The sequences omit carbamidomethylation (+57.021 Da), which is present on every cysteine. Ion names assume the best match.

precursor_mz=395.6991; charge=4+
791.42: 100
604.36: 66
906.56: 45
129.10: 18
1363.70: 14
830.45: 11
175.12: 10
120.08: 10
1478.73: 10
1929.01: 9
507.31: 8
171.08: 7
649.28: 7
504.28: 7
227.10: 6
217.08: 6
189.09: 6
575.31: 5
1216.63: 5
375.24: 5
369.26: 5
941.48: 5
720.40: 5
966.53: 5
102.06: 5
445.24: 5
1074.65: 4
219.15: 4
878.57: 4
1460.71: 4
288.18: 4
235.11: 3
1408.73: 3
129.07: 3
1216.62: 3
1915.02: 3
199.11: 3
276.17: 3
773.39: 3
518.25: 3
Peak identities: 175.12 y1 +R, 507.31 y4 +GFK, 604.36 y5 +P, 830.45 y7 +PE, 1216.63 y10 +KEE, 1363.70 y11 +F, 1478.73 y12 +D, 217.08 b2 +TD, 941.48 y8-H2O, 1460.71 y12-H2O, 189.09 a2, 102.06 E immonium, 120.08 F immonium
Interpretation: TDFKEEPEPGFKR
Conf.: confident
Lower-ranked matches: none
Modified residues: none; Formula: C71H106N18O23; Precursor mass error: -0.3 ppm; Explained intensity: 37%; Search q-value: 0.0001; From protein: Glutamine--tRNA ligase (QARS1, P47897); Location: 617-629; Observed mass: 1578.767 Da; Stretches of unproven order: K4-E6, P7-E8, G10-K12

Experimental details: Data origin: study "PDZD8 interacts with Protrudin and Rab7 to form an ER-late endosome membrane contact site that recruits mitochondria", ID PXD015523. The sample comes from Homo sapiens. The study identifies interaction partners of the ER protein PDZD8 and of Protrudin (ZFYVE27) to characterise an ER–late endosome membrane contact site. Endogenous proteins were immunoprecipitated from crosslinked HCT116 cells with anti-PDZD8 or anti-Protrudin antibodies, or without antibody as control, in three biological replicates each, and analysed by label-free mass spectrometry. Sample details: strain: HCT116; material: cells; treatment: DSP crosslinking; extract: immunoprecipitation, on-bead tryptic digest. The proteins underwent trypsin digestion. Mass spectrometer: Q Exactive Plus. The software merged each recognised isotope cluster into one peak at charge 1.